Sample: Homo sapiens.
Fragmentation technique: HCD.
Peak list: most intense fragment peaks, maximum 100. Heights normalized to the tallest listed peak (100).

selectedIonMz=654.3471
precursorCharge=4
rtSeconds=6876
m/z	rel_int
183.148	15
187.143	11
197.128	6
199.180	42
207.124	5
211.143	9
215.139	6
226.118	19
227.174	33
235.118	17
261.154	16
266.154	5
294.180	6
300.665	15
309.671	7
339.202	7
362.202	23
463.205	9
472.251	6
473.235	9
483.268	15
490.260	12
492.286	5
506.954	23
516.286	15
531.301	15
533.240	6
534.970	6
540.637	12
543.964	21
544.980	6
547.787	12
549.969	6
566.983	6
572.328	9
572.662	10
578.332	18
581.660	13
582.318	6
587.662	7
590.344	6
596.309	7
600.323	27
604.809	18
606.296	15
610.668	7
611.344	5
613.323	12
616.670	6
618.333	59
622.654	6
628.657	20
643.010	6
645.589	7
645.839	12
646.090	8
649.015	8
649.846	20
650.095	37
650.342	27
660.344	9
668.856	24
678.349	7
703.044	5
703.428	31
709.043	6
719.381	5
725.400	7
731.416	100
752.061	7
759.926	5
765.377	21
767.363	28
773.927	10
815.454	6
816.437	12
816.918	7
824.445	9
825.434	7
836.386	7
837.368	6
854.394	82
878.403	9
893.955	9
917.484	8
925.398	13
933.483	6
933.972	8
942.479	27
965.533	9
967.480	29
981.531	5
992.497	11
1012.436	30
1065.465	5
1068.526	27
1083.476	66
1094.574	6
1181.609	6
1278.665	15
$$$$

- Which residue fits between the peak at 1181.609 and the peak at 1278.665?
  The interval measures 97.056 and matches proline (P), residue mass 97.053.

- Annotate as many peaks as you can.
  261.15 [y(2)], 362.20 [y(3)], 490.26 [y(4)], 767.36 [y(6)], 854.39 [y(7)], 967.48 [y(8)], 1068.53 [y(9)], 1181.61 [y(10)], 1278.67 [y(11)], 893.96 [y(15)(2+)], 596.31 [y(15)(3+)], 942.48 [y(16)(2+)], 628.66 [y(16)(3+)], 531.30 [b(4)], 266.15 [b(4)(2+)], 618.33 [b(5)], 309.67 [b(5)(2+)], 731.42 [b(6)], 965.53 [b(8)], 483.27 [b(8)(2+)], 1094.57 [b(9)], 547.79 [b(9)(2+)], 604.81 [b(10)(2+)], 668.86 [b(11)(2+)], 773.93 [b(13)(2+)], 516.29 [b(13)(3+)], 824.45 [b(14)(2+)], 549.97 [b(14)(3+)], 587.66 [b(15)(3+)], 616.67 [b(16)(3+)], 981.53 [b(17)(2+)], 709.04 [b(18)(3+)], 472.25 [y(4)-18], 473.24 [y(4)-17], 836.39 [y(7)-18], 837.37 [y(7)-17], 816.92 [y(14)-17(2+)], 933.48 [y(16)-18(2+)], 933.97 [y(16)-17(2+)], 600.32 [b(5)-18], 300.67 [b(5)-18(2+)], 660.34 [b(11)-17(2+)], 649.85 [precursor-18(4+)], 650.10 [precursor-17(4+)], 183.15 [internal-LP-28], 187.14 [internal-LT-28], 197.13 [internal-LT-18], 207.12 [internal-PH-28], 211.14 [internal-LP], 215.14 [internal-LT], 235.12 [internal-PH], 606.30 [internal-PHENK], 650.34 [precursor-17(4+) iso1]

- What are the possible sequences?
  RVFQSLPHENKPLTLSNYQTNK
Certainty: 0.99
Also possible: none found